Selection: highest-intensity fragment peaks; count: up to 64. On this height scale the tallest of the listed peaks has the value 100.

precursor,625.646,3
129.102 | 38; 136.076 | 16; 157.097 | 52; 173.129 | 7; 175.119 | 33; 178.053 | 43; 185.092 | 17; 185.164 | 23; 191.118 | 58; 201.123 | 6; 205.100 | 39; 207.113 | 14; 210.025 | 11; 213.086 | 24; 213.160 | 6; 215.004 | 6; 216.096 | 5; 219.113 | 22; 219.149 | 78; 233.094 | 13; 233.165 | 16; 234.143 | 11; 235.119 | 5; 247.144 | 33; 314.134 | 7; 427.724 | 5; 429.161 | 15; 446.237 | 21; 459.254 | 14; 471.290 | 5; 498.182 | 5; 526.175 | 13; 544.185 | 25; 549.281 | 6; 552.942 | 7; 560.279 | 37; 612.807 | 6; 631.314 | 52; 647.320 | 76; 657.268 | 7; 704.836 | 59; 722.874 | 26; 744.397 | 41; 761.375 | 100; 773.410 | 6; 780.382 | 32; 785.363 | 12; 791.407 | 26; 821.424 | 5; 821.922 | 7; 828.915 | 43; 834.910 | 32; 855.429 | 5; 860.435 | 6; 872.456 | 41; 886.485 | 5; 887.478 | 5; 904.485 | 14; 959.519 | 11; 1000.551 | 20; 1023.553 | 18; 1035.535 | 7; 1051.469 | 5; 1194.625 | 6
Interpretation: FAPDTDDLKQLANGVDR (99%)
Monoisotopic mass: 1873.9170 Da
Intensity explained: 35%
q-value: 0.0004
From protein: Complement C3 (C3, P01024)
Fragment ions: 175.119: y1; 446.237: y4; 560.279: y5; 631.314: y6; 744.397: y7; 872.456: y8; 1000.551: y9; 722.874: y13++; 780.382: y14++; 828.915: y15++; 552.942: y15+++; 219.113: b2; 855.429: y8-NH3; 427.724: y8-H2O++; 191.118: a2; 314.134: PDT internal; 429.161: PDTD internal; 544.185: PDTDD internal; 657.268: PDTDDL internal

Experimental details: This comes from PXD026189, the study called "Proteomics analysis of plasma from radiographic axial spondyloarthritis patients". The origin of the sample is Homo sapiens. Plasma depleted of six abundant proteins (Hu6 affinity cartridge), short SDS-PAGE migration, single band excised, trypsin digestion, label-free LC-MS/MS on Q Exactive HF. Experimental condition: material: depleted plasma; treatment: adalimumab; clinical group: axial spondyloarthritis, responder. Proteolytic enzyme: trypsin. Instrument of acquisition: Q Exactive HF.